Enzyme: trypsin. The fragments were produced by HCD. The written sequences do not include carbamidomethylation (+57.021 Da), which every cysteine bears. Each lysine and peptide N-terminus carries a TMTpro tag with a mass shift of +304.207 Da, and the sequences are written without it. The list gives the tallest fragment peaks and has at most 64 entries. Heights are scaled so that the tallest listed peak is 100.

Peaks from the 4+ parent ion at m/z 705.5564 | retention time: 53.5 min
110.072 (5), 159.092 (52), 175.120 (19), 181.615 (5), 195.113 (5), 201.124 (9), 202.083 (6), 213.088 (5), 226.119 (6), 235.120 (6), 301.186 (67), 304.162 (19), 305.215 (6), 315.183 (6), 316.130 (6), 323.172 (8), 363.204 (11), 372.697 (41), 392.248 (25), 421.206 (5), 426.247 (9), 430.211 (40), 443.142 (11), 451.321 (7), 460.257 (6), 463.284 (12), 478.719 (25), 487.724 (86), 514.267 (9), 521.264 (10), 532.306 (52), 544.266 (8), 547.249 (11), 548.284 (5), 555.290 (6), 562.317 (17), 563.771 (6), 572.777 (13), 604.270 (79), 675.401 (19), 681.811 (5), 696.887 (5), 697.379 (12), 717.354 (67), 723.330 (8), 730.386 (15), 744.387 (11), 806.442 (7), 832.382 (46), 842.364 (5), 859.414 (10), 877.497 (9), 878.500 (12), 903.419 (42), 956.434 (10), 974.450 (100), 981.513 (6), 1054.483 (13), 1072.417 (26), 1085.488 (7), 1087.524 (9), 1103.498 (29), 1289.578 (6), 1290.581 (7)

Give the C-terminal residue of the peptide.
R = arginine.

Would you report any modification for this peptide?
Yes, the peptide carries phosphorylation on S3.

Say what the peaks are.
175.12 is y1 +R, 304.16 is y2 +E, 547.25 is y4 +NE, 604.27 is y5 +G, 717.35 is y6 +L, 832.38 is y7 +D, 903.42 is y8 +A, 974.45 is y9 +A, 1103.50 is y10 +E, 1289.58 is y11 +W, 392.25 is b1 +S, 463.28 is b2 +A, 842.36 is b5 +S[Phospho]PD, 1072.42 is b7 +DD, 1085.49 is y10-H2O, 532.31 is b3-H3PO4, 744.39 is b5-H3PO4, 859.41 is b6-H3PO4, 1087.52 is b8-H3PO4, 202.08 is internal-SN, 213.09 is internal-PD, 316.13 is internal-WE, 443.14 is internal-PDDD, 159.09 is immonium W, 305.22 is whole tag, 1290.58 is y11 iso1

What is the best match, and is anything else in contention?
SAS[Phospho]PDDDLGSSNWEAADLGNEER
Est. probability: 99%
Other contenders: nothing close

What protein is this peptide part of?
Small acidic protein (Smap, Q9R0P4), residues 15 to 37.

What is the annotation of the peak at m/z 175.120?
The annotation at m/z 175.120 is y1, which stands for the last residue (R), charge 1+.

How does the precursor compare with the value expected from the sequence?
Against the calculated m/z of 705.5546, the error is +2.6 ppm.

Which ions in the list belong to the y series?
y1, y2, y4, y5, y6, y7, y8, y9, y10 and y11.